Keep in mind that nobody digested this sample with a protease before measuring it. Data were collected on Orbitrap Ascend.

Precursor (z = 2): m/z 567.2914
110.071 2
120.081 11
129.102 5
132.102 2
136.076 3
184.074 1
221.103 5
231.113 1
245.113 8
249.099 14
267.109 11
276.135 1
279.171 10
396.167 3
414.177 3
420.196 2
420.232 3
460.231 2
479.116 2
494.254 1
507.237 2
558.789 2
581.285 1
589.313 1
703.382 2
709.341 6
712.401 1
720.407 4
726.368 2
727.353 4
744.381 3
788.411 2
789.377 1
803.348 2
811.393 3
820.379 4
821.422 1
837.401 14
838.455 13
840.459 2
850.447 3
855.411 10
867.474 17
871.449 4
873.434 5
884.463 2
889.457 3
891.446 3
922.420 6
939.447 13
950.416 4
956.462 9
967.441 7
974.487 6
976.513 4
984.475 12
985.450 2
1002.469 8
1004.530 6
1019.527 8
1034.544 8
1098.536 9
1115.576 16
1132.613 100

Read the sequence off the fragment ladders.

The neutral mass calculated from the precursor m/z 567.2914 and charge 2+ is 1132.568 Da.

y ladder from the C-terminus, baseline water + proton = 19.018:
y1 132.102: +113.084 = L/I
y2 279.171: +147.069 = F
y? 720.407: +441.236 = a gap of unknown composition
y? 867.474: +147.067 = F
y? 1004.530: +137.056 = H
Taking the last y ion from MH+ leaves 129.05 = E

b ions, from the N-terminus, starting at a proton (1.007):
b2 267.109: +266.102 = maybe E + H; order not shown
b3 414.177: +147.068 = F
b? 727.353: +313.176 = a gap of unknown composition
b? 855.411: +128.058 = Q
What is left from the last b ion to MH+ less water: 260.15 = maybe F + L/I; order not shown

These steps get as far as EHF[313.176 Da]QFL, leaving the gaps open. Mass does not tell L from I, so L stands for either.

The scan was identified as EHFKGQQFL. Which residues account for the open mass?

313.176: KGQ, 313.175 by calculation
Peptide mass: 1132.567 Da (calculated).

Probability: 0.99
Fragment ions: Imm-H 110.071, Imm-F 120.081, y1 132.102, b2-H2O 249.099, b2 267.109, y2 279.171, b3-H2O 396.167, b3 414.177, y8-NH3++ 494.254, b5-H2O 581.285, y6-NH3 703.382, b6-H2O 709.341, y6 720.407, b6 727.353, b7-H2O 837.401, y7-NH3 850.447, b7 855.411, y7 867.474, b8-H2O 984.475, b8-NH3 985.450, y8 1004.530